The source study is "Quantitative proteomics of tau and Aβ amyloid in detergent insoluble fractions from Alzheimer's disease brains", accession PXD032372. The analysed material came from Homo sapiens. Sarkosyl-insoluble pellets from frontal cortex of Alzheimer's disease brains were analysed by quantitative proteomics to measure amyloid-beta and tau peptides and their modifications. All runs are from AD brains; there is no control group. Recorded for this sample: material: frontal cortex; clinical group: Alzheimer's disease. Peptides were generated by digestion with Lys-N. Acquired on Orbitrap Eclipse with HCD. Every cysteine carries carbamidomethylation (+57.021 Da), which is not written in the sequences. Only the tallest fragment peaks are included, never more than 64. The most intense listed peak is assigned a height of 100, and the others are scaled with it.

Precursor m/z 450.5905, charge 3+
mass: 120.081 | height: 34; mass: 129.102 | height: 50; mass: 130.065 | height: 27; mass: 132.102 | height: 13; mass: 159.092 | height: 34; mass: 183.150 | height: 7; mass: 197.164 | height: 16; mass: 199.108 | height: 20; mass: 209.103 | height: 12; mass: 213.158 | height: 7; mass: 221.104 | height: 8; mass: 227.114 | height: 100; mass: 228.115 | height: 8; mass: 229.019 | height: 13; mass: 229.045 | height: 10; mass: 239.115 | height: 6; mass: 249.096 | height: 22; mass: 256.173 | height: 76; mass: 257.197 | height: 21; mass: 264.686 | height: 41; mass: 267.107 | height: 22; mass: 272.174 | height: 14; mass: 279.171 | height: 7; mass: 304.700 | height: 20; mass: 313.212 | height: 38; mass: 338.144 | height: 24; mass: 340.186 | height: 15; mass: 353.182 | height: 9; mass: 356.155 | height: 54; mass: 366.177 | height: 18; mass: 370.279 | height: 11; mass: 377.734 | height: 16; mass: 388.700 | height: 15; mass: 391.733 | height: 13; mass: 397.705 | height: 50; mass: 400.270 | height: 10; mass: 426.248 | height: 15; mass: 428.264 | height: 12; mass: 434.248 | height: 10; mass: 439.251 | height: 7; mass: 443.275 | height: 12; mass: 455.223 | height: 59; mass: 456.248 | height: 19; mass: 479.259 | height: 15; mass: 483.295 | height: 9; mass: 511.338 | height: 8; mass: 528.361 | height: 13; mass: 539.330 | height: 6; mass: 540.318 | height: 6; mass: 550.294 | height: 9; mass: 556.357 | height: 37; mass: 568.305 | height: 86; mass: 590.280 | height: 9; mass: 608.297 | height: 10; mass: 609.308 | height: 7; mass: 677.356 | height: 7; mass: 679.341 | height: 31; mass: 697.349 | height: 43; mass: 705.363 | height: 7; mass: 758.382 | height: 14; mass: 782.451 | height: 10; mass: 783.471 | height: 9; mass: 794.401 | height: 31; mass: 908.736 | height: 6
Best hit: KKWLPELVEHA
Confidence in the match: high
Alternatives: -
Mods: none | Formula: C64H100N16O16 | Mass error: -0.5 ppm | Share of listed intensity explained: 63% | Cleavages seen: 8 of 10 | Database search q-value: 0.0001 | From protein: Methylmalonate-semialdehyde/malonate-semialdehyde dehydrogenase [acylating], mitochondrial (ALDH6A1, Q02252) | Position in protein: 330-340
Fragment matches:
227.114 y2
356.155 y3
455.223 y4
228.115 y4^2
568.305 y5
697.349 y6
794.401 y7
397.705 y7^2
257.197 b2
129.102 b2^2
443.275 b3
556.357 b4
782.451 b6
391.733 b6^2
209.103 y2-H2O
338.144 y3-H2O
550.294 y5-H2O
679.341 y6-H2O
388.700 y7-H2O^2
426.248 b3-NH3
539.330 b4-NH3
528.361 a4
213.158 internal LV
239.115 internal EH-CO
249.096 internal EH-H2O
267.107 internal EH
340.186 internal LPE
366.177 internal VEH
428.264 internal KWL
439.251 internal PELV
479.259 internal LVEH
159.092 imm(W)